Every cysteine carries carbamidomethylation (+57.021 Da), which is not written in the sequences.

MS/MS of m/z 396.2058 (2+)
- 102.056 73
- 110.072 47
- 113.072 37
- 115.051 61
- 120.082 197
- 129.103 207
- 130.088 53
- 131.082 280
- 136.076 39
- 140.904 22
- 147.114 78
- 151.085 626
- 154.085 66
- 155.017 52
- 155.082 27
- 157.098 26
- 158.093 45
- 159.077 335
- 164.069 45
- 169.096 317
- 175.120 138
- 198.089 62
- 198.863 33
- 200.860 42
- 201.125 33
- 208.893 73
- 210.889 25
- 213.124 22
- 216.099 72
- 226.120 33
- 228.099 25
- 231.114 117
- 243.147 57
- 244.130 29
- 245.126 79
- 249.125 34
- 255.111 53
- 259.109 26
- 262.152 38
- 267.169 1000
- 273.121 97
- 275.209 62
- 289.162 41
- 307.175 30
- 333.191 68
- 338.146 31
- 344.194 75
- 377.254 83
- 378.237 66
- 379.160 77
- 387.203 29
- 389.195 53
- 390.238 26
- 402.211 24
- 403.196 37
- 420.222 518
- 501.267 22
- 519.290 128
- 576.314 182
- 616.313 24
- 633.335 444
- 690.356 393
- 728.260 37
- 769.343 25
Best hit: TGGGVSASR [99%]
PTMs: none
Elemental formula: C30H54N12O13
Precursor error: +4.7 ppm
Backbone bonds with an ion: 8 of 8
Species: Candida albicans
Labelled peaks: 175.120 = y1; 262.152 = y2; 333.191 = y3; 420.222 = y4; 519.290 = y5; 576.314 = y6; 633.335 = y7; 690.356 = y8; 159.077 = b2; 216.099 = b3; 273.121 = b4; 158.093 = y1-NH3; 245.126 = y2-NH3; 402.211 = y4-H2O; 403.196 = y4-NH3; 616.313 = y7-NH3; 198.089 = b3-H2O; 255.111 = b4-H2O; 131.082 = a2; 387.203 = precursor-H2O^2; 115.051 = int. GG; 129.103 = int. GV-CO; 157.098 = int. GV; 226.120 = int. GVS-H2O; 244.130 = int. GVS

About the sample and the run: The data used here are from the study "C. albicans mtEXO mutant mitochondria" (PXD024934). Species of origin: Candida albicans. Recorded for this sample: material: isolated mitochondria; extract: FASP trypsin digest. Protease: trypsin. Acquisition: HCD on LTQ Orbitrap Elite.